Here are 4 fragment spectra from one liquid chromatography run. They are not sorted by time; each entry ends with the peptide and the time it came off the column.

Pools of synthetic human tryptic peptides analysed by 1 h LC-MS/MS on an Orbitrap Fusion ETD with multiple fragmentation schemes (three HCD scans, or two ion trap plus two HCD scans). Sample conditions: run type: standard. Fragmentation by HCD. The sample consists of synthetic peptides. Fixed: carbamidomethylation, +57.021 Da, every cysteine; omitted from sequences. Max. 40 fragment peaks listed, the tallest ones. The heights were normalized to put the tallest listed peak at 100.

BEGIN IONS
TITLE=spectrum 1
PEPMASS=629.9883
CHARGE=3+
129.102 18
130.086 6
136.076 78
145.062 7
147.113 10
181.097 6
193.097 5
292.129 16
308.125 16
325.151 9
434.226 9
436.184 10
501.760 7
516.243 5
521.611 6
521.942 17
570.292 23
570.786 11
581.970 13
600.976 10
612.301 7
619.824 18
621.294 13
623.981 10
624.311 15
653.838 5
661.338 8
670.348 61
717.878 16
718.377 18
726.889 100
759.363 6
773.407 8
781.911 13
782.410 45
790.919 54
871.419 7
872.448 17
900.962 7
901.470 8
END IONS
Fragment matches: 147.113 = y1 +K, 434.226 = y4 +TGE, 501.760 = y8²⁺, 570.292 = y9²⁺ +H, 619.824 = y10²⁺ +V, 670.348 = y11²⁺ +T, 726.889 = y12²⁺ +L, 790.919 = y13²⁺ +Q, 872.448 = y14²⁺ +Y, 581.970 = y14³⁺, 900.962 = y15²⁺ +G, 600.976 = y15³⁺, 145.062 = b2 +SG, 308.125 = b3 +Y, 436.184 = b4 +Q, 871.419 = b15²⁺, 129.102 = y1-H2O, 130.086 = y1-NH3, 661.338 = y11-H2O²⁺, 717.878 = y12-H2O²⁺, 718.377 = y12-NH3²⁺, 781.911 = y13-H2O²⁺, 782.410 = y13-NH3²⁺, 623.981 = parent-H2O³⁺, 624.311 = parent-NH3³⁺, 292.129 = internal-YQ, 136.076 = imm(Y), 901.470 = y15²⁺ isotope
Putative peptide: SGYQLTVHQRFHTGEK
Certainty: high
Recorded at 21.6 min

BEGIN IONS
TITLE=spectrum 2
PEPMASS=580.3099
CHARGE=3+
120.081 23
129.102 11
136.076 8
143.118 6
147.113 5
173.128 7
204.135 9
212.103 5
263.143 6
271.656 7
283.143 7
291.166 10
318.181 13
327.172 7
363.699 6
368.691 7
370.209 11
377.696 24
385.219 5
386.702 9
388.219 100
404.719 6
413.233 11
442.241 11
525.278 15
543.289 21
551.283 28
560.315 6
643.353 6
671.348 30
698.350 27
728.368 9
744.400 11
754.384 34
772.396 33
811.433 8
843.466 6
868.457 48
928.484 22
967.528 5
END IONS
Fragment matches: 147.113 = y1 +K, 204.135 = y2 +G, 291.166 = y3 +S, 388.219 = y4 +P, 551.283 = y5 +Y, 698.350 = y6 +F, 811.433 = y7 +L, 868.457 = y8 +G, 967.528 = y9 +V, 385.219 = b3 +RDI, 442.241 = b4 +G, 543.289 = b5 +T, 671.348 = b6 +Q, 772.396 = b7 +T, 386.702 = b7²⁺, 928.484 = b9 +VG, 129.102 = y1-H2O, 370.209 = y4-H2O, 525.278 = b5-H2O, 263.143 = b5-H2O²⁺, 327.172 = b6-H2O²⁺, 754.384 = b7-H2O, 377.696 = b7-H2O²⁺, 643.353 = a6, 744.400 = a7, 318.181 = internal-GLF, 120.081 = imm(F), 136.076 = imm(Y)
Putative peptide: RDIGTQTVGLFYPSGK
Certainty: high
Recorded at 37.9 min

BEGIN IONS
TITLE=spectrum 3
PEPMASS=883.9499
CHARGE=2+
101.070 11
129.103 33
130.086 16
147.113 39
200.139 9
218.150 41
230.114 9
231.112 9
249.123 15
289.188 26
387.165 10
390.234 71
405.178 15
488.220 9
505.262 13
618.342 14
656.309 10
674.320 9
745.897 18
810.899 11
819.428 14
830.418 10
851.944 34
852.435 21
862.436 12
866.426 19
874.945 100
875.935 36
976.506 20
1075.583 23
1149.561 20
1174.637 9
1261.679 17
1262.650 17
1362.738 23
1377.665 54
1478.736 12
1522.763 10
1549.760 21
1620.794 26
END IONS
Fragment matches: 147.113 = y1 +K, 218.150 = y2 +A, 289.188 = y3 +A, 390.234 = y4 +T, 505.262 = y5 +D, 618.342 = y6 +I, 976.506 = y9 +SRD, 1075.583 = y10 +V, 1174.637 = y11 +V, 1261.679 = y12 +S, 1362.738 = y13 +T, 745.897 = y14²⁺ +Q, 819.428 = y15²⁺ +F, 405.178 = b3 +EFQ, 1149.561 = b10, 1262.650 = b11 +I, 1377.665 = b12 +D, 1478.736 = b13 +T, 1549.760 = b14 +A, 1620.794 = b15 +A, 810.899 = b15²⁺, 129.103 = y1-H2O, 130.086 = y1-NH3, 200.139 = y2-H2O, 387.165 = b3-H2O, 488.220 = b4-H2O, 674.320 = b6-H2O, 249.123 = a2, 874.945 = parent-H2O²⁺, 230.114 = internal-QT, 101.070 = imm(Q)
Putative peptide: EFQTSVVSRDIDTAAK
Certainty: high
Recorded at 31.4 min

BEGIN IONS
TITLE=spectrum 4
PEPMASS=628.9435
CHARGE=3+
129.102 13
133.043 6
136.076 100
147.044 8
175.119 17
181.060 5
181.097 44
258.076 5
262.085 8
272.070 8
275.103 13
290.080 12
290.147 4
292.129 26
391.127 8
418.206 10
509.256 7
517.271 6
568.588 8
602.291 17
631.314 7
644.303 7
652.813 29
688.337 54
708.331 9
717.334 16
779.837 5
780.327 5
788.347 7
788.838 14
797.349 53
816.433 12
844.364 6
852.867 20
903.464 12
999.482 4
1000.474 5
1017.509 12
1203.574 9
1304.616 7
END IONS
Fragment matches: 175.119 = y1 +R, 290.147 = y2 +D, 418.206 = y3 +Q, 517.271 = y4 +V, 631.314 = y5 +N, 688.337 = y6 +G, 816.433 = y7 +K, 903.464 = y8 +S, 1017.509 = y9 +N, 509.256 = y9²⁺, 1203.574 = y11 +GE, 602.291 = y11²⁺, 1304.616 = y12 +T, 652.813 = y12²⁺, 717.334 = y13²⁺ +E, 797.349 = y14²⁺ +C, 292.129 = b2 +YQ, 1000.474 = y9-NH3, 644.303 = y12-NH3²⁺, 708.331 = y13-H2O²⁺, 788.347 = y14-H2O²⁺, 788.838 = y14-NH3²⁺, 852.867 = y15-NH3²⁺, 275.103 = b2-NH3, 262.085 = internal-CE-CO, 272.070 = internal-CE-H2O, 290.080 = internal-CE, 391.127 = internal-CET, 133.043 = imm(C(cam)), 136.076 = imm(Y)
Putative peptide: YQCETGENSKGNVQDR
Certainty: high
Recorded at 12.5 min